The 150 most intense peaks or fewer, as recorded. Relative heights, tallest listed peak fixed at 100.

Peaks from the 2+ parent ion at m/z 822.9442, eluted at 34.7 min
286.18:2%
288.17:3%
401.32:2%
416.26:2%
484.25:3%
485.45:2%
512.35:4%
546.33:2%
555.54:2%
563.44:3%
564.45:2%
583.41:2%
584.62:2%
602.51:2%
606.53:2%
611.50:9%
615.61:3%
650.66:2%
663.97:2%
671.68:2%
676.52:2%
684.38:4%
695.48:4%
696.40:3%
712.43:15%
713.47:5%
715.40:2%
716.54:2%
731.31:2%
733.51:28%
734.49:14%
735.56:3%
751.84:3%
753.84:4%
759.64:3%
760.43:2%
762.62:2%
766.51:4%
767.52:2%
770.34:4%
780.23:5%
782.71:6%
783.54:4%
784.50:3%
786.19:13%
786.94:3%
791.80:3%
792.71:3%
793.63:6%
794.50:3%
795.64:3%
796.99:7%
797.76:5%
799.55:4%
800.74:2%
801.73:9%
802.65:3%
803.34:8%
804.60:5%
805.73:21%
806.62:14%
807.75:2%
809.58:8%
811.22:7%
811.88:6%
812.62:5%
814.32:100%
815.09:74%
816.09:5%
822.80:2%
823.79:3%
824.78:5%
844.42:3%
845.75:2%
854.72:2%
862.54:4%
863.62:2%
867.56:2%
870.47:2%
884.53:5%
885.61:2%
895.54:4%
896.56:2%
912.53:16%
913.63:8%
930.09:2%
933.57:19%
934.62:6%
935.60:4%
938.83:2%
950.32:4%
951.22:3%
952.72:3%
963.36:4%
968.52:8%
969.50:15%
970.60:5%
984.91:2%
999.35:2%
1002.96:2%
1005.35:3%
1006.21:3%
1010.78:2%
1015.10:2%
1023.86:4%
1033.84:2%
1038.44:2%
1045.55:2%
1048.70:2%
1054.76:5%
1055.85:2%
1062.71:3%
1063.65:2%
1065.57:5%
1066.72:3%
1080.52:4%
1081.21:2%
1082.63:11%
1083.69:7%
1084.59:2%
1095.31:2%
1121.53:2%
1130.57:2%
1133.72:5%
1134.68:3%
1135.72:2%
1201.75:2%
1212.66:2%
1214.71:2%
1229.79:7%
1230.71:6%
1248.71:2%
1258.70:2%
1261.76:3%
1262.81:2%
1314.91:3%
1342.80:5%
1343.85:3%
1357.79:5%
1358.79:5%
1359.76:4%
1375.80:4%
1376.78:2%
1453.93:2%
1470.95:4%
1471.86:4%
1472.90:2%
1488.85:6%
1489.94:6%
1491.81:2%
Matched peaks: 512.35 -> b(4); 563.44 -> y(5); 583.41 -> b(5); 676.52 -> y(6); 695.48 -> b(6)-NH3; 712.43 -> b(6); 713.47 -> b(6) 13C; 733.51 -> y(7); 734.49 -> y(7) 13C; 766.51 -> b(7)-NH3; 767.52 -> b(7)-NH3 13C; 814.32 -> parent-H2O(2+); 862.54 -> y(8); 863.62 -> y(8) 13C; 884.53 -> a(8); 895.54 -> b(8)-NH3; 896.56 -> b(8)-NH3 13C; 912.53 -> b(8); 913.63 -> b(8) 13C; 933.57 -> y(9); 934.62 -> y(9) 13C; 969.50 -> b(9); 970.60 -> b(9) 13C; 1062.71 -> y(10); 1063.65 -> y(10) 13C; 1065.57 -> b(10)-NH3; 1066.72 -> b(10)-NH3 13C; 1082.63 -> b(10); 1083.69 -> b(10) 13C; 1133.72 -> y(11); 1134.68 -> y(11) 13C; 1212.66 -> b(11)-NH3; 1229.79 -> b(11); 1230.71 -> b(11) 13C; 1261.76 -> y(12); 1262.81 -> y(12) 13C; 1342.80 -> b(12); 1343.85 -> b(12) 13C; 1357.79 -> y(13)-H2O; 1375.80 -> y(13); 1376.78 -> y(13) 13C; 1471.86 -> y(14)-NH3; 1472.90 -> y(14)-NH3 13C; 1488.85 -> y(14); 1489.94 -> y(14) 13C
Assignment: RLNQAEAEGIFLAGR (0.99)
Chemical formula: C71H117N23O22
Mass error: -0.3 ppm
Explained intensity: 45%
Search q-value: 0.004
From protein: 50S ribosomal protein L16, putative (Tb07.5F10.790, Q57UM6)
Protein positions: 131-145
Residues the ladder does not order: A13-R15

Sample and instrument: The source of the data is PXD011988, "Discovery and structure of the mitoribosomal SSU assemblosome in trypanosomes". The sample material stems from Trypanosoma brucei brucei TREU927. Sample conditions: strain: TREU927; material: affinity-purified mitoribosomal small subunit assembly intermediate. The digestion used trypsin. The instrument used was LTQ Orbitrap Elite. Fragment m/z values are accurate only to about 0.5.